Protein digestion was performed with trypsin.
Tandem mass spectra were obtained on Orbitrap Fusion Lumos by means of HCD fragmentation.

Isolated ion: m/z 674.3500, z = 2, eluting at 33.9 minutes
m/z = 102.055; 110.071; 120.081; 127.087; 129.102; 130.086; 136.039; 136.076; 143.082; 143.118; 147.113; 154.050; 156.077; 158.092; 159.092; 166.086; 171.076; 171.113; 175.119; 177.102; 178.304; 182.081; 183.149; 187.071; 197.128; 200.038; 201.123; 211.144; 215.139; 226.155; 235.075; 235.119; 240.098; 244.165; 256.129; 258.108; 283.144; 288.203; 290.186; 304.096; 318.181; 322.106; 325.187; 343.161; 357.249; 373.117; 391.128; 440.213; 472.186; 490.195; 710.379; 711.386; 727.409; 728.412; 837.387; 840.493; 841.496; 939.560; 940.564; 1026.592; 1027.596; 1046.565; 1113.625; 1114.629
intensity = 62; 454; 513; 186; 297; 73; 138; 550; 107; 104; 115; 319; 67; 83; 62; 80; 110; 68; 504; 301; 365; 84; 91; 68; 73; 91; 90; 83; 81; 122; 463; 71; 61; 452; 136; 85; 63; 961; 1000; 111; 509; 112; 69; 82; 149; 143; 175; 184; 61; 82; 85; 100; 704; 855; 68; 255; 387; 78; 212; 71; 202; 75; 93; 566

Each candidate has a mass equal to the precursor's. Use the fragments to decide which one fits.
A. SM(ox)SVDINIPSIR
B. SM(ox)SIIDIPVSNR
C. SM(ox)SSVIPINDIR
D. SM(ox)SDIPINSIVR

Answer: C
Tally of matched b and y ions: 6 for A, 5 for B, 9 for C and 5 for D.

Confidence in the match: 99%
What each peak is: 158.092 y1-17, 171.076 b2-64, 175.119 y1, 235.075 b2, 258.108 b3-64, 288.203 y2, 304.096 b3-18, 322.106 b3, 325.187 internal-PIN, 343.161 internal-IND, 391.128 b4-18, 440.213 internal-PIND, 490.195 b5-18, 710.379 y6-17, 727.409 y6, 840.493 y7, 939.560 y8, 1026.592 y9, 1113.625 y10